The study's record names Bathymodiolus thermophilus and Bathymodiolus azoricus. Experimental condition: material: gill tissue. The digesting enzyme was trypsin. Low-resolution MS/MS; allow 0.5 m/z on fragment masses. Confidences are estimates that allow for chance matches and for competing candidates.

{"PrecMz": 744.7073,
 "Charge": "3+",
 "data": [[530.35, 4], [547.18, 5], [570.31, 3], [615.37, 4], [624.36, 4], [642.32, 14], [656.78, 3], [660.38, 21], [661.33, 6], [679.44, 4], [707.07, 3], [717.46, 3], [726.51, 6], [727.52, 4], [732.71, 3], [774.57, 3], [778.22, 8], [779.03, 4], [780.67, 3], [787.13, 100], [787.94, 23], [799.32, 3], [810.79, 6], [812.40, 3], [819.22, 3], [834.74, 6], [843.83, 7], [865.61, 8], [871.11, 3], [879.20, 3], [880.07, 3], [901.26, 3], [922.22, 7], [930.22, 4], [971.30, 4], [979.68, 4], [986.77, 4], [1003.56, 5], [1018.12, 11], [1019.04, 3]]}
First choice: SGETTAIPVEMLNDTGIIEGGK [good, 90%]
Modified residues: none; Chemical formula: C94H158N24O36S; Monoisotopic mass: 2231.0991 Da; Error: +0.4 ppm; Bonds covered: 6 of 21; Precursor neutral mass: 2231.100 Da; Residues whose order the peaks leave open: S1-T5, P8-E10, M11-L12, N13-D14, T15-K22
Peak annotations:
- y8, 774.57
- y10, 1003.56
- y12 2+, 624.36
- y15 2+, 787.13
- y17 2+, 879.20
- b6, 547.18
- b7, 660.38
- y15-H2O 2+, 778.22
- b7-H2O, 642.32
- b7 iso1, 661.33